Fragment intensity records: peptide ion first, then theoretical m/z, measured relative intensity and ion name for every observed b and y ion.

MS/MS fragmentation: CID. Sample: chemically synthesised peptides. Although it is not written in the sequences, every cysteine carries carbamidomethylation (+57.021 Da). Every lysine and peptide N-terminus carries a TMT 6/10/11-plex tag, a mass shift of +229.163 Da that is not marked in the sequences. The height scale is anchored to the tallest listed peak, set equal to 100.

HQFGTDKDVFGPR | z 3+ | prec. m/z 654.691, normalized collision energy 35
248.147	5	b2(2+)
272.172	2	y2
329.193	4	y3
345.682	1	y6(2+)
367.229	12	b1
458.230	4	b6(2+)
476.262	6	y4
495.288	11	b2
524.311	80	y7(2+)
575.330	77	y5
581.825	4	y8(2+)
632.348	6	y9(2+)
636.859	17	b7(2+)
642.356	25	b3
660.859	2	y10(2+)
690.357	4	y6
694.372	100	b8(2+)
699.378	3	b4
734.393	13	y11(2+)
743.906	17	b9(2+)
798.423	1	y12(2+)
800.425	2	b5
817.441	15	b10(2+)
845.951	19	b11(2+)
894.478	35	b12(2+)
915.452	31	b6
1047.615	4	y7

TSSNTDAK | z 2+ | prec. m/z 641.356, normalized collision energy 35
331.218	6	b1
332.197	1	y4(2+)
376.276	7	y1
418.250	5	b2
447.313	95	y2
476.251	2	y7(2+)
505.282	4	b3
562.340	12	y3
619.325	32	b4
663.387	3	y4
720.373	4	b5
777.430	7	y5
835.399	100	b6
864.462	8	y6
906.437	5	b7
951.494	14	y7

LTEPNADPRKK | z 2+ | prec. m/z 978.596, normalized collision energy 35
343.254	3	b1
376.276	2	y1
444.302	2	b2
573.345	14	b3
670.397	1	b4
692.427	5	y8(2+)
733.534	4	y2
756.949	2	y9(2+)
807.472	2	y10(2+)
855.477	3	b6
986.688	100	y4
1383.847	3	y8